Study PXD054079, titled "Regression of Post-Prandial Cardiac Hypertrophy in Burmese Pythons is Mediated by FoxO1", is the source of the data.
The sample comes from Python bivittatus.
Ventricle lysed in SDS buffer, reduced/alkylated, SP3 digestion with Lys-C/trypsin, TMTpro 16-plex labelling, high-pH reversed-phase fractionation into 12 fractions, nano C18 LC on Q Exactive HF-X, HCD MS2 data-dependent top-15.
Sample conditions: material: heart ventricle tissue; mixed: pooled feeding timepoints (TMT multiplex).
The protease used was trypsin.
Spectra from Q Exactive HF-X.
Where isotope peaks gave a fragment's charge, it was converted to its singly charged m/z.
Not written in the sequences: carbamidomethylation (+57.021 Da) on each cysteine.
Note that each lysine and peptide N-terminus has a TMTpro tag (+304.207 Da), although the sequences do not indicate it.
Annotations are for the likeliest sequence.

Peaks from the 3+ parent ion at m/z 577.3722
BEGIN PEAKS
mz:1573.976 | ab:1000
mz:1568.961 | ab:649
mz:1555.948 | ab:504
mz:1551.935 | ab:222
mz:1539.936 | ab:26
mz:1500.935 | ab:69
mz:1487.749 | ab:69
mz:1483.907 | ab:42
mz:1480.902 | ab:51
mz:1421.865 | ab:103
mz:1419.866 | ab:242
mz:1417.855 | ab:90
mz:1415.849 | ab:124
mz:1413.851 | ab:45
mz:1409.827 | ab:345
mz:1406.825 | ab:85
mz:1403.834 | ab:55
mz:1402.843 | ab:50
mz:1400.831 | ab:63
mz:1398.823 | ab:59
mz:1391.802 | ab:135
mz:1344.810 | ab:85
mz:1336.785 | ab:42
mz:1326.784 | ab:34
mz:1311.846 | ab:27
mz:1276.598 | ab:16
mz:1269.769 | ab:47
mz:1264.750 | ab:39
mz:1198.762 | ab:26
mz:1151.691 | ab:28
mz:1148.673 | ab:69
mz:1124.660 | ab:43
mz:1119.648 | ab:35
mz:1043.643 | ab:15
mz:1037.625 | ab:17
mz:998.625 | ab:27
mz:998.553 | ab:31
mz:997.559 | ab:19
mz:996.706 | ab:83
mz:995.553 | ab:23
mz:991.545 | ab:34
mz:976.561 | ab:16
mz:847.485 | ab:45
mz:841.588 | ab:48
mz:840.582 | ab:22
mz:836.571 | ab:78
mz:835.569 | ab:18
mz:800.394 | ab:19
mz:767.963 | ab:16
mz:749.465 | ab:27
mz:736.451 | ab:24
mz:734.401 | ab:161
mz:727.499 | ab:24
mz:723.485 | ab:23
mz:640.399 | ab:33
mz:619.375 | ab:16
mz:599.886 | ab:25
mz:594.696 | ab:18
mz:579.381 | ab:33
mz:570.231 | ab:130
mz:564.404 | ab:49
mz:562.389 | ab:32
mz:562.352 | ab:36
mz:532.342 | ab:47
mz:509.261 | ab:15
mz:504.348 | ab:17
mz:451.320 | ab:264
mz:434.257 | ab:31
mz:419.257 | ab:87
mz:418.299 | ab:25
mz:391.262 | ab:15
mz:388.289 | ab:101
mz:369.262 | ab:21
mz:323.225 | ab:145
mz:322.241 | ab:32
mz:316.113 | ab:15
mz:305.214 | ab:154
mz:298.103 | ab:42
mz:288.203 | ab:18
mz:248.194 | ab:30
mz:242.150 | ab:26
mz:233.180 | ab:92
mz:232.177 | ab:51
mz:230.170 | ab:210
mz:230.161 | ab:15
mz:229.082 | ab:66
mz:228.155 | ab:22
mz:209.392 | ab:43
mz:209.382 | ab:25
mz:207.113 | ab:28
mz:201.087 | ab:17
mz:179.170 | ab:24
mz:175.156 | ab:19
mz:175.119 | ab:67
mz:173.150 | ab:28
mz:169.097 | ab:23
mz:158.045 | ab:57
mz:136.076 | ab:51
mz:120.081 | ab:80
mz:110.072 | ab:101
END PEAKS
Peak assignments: 451.320 (y1 +K), 996.706 (y3 +LK), 1198.762 (y5 +SD), 599.886 (y5++), 1311.846 (y6 +I), 419.257 (b1 +N), 532.342 (b2 +I), 619.375 (b3 +S), 734.401 (b4 +D), 847.485 (b5 +L), 640.399 (b6++ +K), 391.262 (a1), 504.348 (a2), 305.214 (tag ion)
Putative peptide: NISDLKK (confidence 90%)
Molecular formula: C59[13C]21H139N13[15N]6O21
Theoretical neutral mass: 1729.0920 Da
Error: +1.6 ppm
Matched intensity: 13%
Backbone bonds with an ion: 6 of 6
Taxon: Python bivittatus
Neutral mass: 1729.095 Da